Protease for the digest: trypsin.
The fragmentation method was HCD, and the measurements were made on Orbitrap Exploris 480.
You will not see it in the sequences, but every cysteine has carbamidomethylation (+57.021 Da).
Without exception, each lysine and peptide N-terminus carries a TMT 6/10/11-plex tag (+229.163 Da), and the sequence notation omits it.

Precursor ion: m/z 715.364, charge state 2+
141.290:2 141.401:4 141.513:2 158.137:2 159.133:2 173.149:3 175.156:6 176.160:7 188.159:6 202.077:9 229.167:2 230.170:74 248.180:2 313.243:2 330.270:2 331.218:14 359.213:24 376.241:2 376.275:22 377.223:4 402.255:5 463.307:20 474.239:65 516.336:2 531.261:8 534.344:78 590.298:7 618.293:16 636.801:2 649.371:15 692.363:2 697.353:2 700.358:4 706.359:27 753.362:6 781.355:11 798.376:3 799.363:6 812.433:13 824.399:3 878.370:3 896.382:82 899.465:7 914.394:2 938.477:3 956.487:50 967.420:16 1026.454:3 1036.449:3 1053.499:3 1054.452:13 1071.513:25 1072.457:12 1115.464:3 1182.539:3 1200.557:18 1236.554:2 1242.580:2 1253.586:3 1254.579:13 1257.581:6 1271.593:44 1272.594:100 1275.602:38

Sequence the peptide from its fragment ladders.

The precursor has m/z 715.364 and charge 2+, which gives a neutral mass of 1428.713 Da.

With water plus a proton (19.018) as the starting point, the y ladder from the C-terminus reads:
y1 376.275: +357.257 = K(+229.16)
y2 463.307: +87.032 = S
y3 534.344: +71.037 = A
y4 649.371: +115.027 = D
y5 812.433: +163.062 = Y
y6 899.465: +87.032 = S
y7 956.487: +57.022 = G
y8 1071.513: +115.026 = D
From the last y ion up to MH+: 358.21 = E with the terminal +229.16

b series, read from the N-terminus, starting from a proton (1.007):
b1 359.213: +358.206 = E with the terminal +229.16
b2 474.239: +115.026 = D
b3 531.261: +57.022 = G
b4 618.293: +87.032 = S
b5 781.355: +163.062 = Y
b6 896.382: +115.027 = D
b7 967.420: +71.038 = A
b8 1054.452: +87.032 = S
Subtract the last b ion from the whole peptide (MH+, less water): 357.26 = K(+229.16)

matched_peptide = EDGSYDASK; calculated_mass = 1428.714 Da.

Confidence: firm, 99%
Labelled peaks: 230.170: tag ion, 331.218: a(1), 359.213: b(1), 376.275: y(1), 463.307: y(2), 474.239: b(2), 516.336: y(3)-H2O, 531.261: b(3), 534.344: y(3), 590.298: a(4), 618.293: b(4), 649.371: y(4), 706.359: p-H2O++, 753.362: a(5), 781.355: b(5), 812.433: y(5), 878.370: b(6)-H2O, 896.382: b(6), 899.465: y(6), 938.477: y(7)-H2O, 956.487: y(7), 967.420: b(7), 1026.454: a(8), 1036.449: b(8)-H2O, 1053.499: y(8)-H2O, 1054.452: b(8), 1071.513: y(8)